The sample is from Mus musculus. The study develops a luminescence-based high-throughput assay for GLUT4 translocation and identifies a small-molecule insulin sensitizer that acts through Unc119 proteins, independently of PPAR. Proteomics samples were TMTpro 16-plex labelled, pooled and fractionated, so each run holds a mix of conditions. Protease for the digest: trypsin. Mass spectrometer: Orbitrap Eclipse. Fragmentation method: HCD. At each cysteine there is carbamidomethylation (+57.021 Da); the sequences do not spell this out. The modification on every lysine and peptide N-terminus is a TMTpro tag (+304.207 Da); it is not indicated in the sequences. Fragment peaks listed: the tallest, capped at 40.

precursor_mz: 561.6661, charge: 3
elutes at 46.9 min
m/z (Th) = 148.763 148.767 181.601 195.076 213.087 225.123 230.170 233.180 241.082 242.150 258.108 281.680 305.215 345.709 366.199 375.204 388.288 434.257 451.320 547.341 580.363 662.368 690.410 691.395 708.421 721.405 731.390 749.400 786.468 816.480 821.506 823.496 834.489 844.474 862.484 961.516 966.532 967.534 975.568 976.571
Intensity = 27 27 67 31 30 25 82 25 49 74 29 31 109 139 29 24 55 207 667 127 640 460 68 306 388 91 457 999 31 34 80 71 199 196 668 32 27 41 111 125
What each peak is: 451.320: y1+ | 580.363: y2+ | 708.421: y3+ | 821.506: y4+ | 434.257: b1+ | 547.341: b2+ | 662.368: b3+ | 749.400: b4+ | 862.484: b5+ | 975.568: b6+ | 281.680: y2-H2O++ | 690.410: y3-H2O+ | 691.395: y3-NH3+ | 345.709: y3-H2O++ | 731.390: b4-H2O+ | 844.474: b5-H2O+ | 721.405: a4+ | 834.489: a5+ | 242.150: internal-LQ | 258.108: internal-QE | 305.215: whole tag | 976.571: b6+ isotope
Hits:
- ELDSLLQEK [confident]
PTMs: only the fixed ones | Precursor error: +1.0 ppm | Share of listed intensity explained: 90% | Backbone bonds with an ion: 8 of 8 | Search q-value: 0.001 | Protein: ATP-dependent DNA/RNA helicase DHX36 (Dhx36, Q8VHK9) | Measured neutral mass: 1681.976 Da | Stretches of unproven order: none